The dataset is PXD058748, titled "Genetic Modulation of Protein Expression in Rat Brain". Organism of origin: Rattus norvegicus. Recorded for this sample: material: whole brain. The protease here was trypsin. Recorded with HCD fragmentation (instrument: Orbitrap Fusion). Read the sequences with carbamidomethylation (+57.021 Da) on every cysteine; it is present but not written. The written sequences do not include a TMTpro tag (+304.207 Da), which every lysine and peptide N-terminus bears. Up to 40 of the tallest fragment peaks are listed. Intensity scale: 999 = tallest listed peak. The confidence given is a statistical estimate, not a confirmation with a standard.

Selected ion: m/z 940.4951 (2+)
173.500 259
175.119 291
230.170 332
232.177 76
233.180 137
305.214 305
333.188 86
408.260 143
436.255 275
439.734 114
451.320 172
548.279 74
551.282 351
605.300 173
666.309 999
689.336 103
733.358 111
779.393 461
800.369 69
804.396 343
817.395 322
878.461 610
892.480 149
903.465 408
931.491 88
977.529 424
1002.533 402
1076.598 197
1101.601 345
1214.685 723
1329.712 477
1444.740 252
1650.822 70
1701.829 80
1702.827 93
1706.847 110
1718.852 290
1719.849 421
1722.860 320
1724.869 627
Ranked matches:
1) MDDIVVVAQGSQASR (almost certain, 99%)
Modified residues: only the fixed ones; Calculated monoisotopic mass: 1878.9794 Da; Precursor mass error: -2.0 ppm; Intensity explained: 67%; Backbone bonds with an ion: 12 of 14; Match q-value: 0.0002; Species: Rattus norvegicus; Precursor neutral mass: 1878.976 Da
Identified fragments: 175.119 [y1] | 305.214 [cleaved tag] | 333.188 [y3] | 408.260 [a1] | 436.255 [b1] | 548.279 [y5] | 551.282 [b2] | 605.300 [y6] | 666.309 [b3] | 733.358 [y7] | 779.393 [b4] | 804.396 [y8] | 878.461 [b5] | 903.465 [y9] | 931.491 [p-H2O++] | 977.529 [b6] | 1002.533 [y10] | 1076.598 [b7] | 1101.601 [y11] | 1214.685 [y12] | 1329.712 [y13] | 1444.740 [y14]